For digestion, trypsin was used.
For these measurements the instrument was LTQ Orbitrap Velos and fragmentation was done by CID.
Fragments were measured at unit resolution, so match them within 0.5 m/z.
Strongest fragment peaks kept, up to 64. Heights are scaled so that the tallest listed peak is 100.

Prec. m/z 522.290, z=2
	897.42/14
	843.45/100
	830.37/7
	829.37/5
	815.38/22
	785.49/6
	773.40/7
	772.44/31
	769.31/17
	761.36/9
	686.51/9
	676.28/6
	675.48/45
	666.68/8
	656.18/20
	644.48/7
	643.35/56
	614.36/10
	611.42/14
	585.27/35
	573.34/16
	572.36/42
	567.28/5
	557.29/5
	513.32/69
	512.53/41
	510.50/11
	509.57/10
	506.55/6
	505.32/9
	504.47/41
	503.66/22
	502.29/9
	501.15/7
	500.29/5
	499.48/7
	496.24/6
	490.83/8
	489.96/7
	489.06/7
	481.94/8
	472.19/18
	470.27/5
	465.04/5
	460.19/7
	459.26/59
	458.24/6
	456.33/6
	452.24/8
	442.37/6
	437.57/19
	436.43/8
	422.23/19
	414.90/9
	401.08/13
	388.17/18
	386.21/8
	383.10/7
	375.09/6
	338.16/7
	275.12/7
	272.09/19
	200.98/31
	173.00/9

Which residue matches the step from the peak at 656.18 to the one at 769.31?
The match is leucine or isoleucine (L/I): gap 113.13, residue mass 113.08.

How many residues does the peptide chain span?
The peptide is 10 residues long.

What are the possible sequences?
{"AEAEAIAIQK": "99%"}

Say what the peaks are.
843.45 (y8) | 513.32 (precursor-H2O^2) | 459.26 (y4) | 643.35 (y6) | 572.36 (y5) | 585.27 (b6) | 772.44 (y7) | 200.98 (b2) | 656.18 (b7) | 422.23 (y8^2) | 272.09 (b3) | 388.17 (y3) | 472.19 (b5) | 769.31 (b8) | 573.34 (y5 M+1) | 897.42 (b9) | 401.08 (b4) | 173.00 (a2) | 773.40 (y7 M+1) | 275.12 (y2) | 644.48 (y6 M+1) | 383.10 (b4-H2O) | 460.19 (y4 M+1) | 567.28 (b6-H2O) | 557.29 (a6)

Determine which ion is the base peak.
The peak at m/z 843.45 belongs to y8, i.e. the last 8 residues (AEAIAIQK), charge 1+.